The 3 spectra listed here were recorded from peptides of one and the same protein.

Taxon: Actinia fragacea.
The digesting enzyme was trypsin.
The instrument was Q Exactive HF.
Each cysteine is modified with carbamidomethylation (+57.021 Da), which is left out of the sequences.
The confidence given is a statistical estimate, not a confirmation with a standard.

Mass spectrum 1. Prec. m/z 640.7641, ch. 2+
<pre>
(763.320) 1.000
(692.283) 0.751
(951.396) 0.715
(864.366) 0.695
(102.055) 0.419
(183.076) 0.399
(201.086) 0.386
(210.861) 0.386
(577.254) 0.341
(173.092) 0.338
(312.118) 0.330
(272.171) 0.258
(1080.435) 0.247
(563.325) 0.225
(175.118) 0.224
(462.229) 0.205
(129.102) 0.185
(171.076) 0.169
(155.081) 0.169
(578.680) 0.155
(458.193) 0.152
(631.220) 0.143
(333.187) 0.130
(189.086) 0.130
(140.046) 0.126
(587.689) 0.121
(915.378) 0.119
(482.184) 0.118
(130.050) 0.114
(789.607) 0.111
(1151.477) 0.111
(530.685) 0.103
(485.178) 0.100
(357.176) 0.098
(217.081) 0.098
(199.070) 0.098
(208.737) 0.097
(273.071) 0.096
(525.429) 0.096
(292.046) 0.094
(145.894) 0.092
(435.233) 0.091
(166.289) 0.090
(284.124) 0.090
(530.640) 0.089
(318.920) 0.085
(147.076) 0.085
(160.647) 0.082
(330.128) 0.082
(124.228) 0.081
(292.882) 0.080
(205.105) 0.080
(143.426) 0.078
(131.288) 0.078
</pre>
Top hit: EAESTADDESAR (99%)
Peak labels: y1 = 175.12; y3 = 333.19; y4 = 462.23; y5 = 577.25; y6 = 692.28; y7 = 763.32; y8 = 864.37; y9 = 951.40; y10 = 1080.44; y11 = 1151.48; b2 = 201.09; b3 = 330.13; b2-H2O = 183.08; b3-H2O = 312.12; a1 = 102.06; a2 = 173.09; int ST-H2O = 171.08; int ST = 189.09; int ES-H2O = 199.07; int ES = 217.08

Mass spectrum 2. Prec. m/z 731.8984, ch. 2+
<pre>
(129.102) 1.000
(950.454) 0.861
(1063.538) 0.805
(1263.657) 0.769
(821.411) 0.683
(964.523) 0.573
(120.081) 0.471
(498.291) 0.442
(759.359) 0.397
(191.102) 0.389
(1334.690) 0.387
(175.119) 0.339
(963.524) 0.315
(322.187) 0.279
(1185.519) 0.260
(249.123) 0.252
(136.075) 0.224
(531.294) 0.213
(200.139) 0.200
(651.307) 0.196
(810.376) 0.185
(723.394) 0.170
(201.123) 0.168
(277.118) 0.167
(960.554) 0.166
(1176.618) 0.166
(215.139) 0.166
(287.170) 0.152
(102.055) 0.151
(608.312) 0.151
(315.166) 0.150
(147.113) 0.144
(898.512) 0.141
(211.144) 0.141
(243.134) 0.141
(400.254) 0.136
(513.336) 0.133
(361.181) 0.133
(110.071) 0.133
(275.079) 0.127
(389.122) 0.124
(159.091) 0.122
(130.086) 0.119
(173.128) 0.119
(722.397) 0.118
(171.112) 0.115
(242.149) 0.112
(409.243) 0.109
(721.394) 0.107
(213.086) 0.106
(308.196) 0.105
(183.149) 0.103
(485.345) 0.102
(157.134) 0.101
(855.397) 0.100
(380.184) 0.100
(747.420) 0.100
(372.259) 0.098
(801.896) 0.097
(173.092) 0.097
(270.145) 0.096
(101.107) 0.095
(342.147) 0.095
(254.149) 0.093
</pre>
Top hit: KASILEGLAEEFR (99%)
Peak labels: y1 = 175.12; y2 = 322.19; y5 = 651.31; y7 = 821.41; y8 = 950.45; y9 = 1063.54; y10 = 1176.62; y11 = 1263.66; y12 = 1334.69; b2 = 200.14; b3 = 287.17; b4 = 400.25; b5 = 513.34; b3-NH3 = 270.15; a1 = 101.11; a4 = 372.26; a5 = 485.35; int GL = 171.11; int SI-CO = 173.13; int SI = 201.12; int LE-CO = 215.14; int GLA = 242.15; int LE = 243.13; int EF-CO = 249.12; int EF = 277.12; immonium E = 102.06; immonium F = 120.08

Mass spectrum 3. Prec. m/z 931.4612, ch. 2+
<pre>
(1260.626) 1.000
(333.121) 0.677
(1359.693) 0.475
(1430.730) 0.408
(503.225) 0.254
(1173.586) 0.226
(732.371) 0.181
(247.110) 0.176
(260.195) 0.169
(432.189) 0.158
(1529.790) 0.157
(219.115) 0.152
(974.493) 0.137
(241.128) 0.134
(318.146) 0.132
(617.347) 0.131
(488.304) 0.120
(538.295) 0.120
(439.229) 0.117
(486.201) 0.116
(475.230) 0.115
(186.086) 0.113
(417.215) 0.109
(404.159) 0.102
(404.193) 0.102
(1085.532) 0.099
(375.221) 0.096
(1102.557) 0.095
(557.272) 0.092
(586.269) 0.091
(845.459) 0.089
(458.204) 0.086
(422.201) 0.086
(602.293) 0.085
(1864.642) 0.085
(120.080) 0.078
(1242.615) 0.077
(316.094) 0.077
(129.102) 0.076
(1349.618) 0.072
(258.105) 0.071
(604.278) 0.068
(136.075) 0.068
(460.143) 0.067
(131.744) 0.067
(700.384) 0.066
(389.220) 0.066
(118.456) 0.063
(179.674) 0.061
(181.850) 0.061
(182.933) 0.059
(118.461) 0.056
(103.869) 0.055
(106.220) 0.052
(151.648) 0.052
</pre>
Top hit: GQM[Oxidation]VAVSAQELDELDLK (99%)
Peak labels: y2 = 260.20; y3 = 375.22; y4 = 488.30; y5 = 617.35; y6 = 732.37; y7 = 845.46; y8 = 974.49; y9 = 1102.56; y10 = 1173.59; y11 = 1260.63; y12 = 1359.69; y13 = 1430.73; y14 = 1529.79; b2 = 186.09; b3 = 333.12; b4 = 432.19; b5 = 503.23; b6 = 602.29; y1-H2O = 129.10; y9-NH3 = 1085.53; y11-H2O = 1242.62; b3-NH3 = 316.09; b5-CH4SO = 439.23; b5-NH3 = 486.20; b6-CH4SO = 538.30; a4 = 404.19; a5 = 475.23; int M[Oxidation]V-CO = 219.12; int M[Oxidation]V = 247.11; int QE = 258.11; int M[Oxidation]VA = 318.15; int M[Oxidation]VAV = 417.22

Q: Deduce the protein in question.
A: RNA-binding protein 25-like isoform X1 (LOC116309075, A0A6P8J6Q8, Actinia tenebrosa).

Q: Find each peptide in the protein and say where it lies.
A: EAESTADDESAR (52-63), KASILEGLAEEFR (200-212), GQMVAVSAQELDELDLK (222-238).

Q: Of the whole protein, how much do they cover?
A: 42 of 441 residues (10%).